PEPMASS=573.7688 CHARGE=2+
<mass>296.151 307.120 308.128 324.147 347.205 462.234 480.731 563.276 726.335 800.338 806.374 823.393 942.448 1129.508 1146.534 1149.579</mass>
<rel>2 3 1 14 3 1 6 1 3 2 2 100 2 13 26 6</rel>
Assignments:
mz,ion
296.151,a2
324.147,b2
347.205,y3
462.234,y4
480.731,y8^2
563.276,y5
726.335,y6
800.338,b6
806.374,y7-NH3
823.393,y7
942.448,y8-H2O
1146.534,parent
Putative peptide: WHPYTN(+0.98)TAR
Confidence: very strong
PTMs: deamidation on N6 | Elemental formula: C52H71N15O15 | Precursor mass error: -2.1 ppm | Backbone bonds with an ion: 6 of 8 | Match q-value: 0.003 | Protein match: U3 small nucleolar ribonucleoprotein protein IMP4 (IMP4, Q96G21) | Protein positions: 275-283 | Residues whose order the peaks leave open: T7-R9

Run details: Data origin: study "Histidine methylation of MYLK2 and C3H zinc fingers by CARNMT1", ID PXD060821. The study covers Caenorhabditis elegans and Homo sapiens. The sample: strain: Flp-In T-REx 293 (HEK293-derived). Digested with trypsin. Run on timsTOF Pro.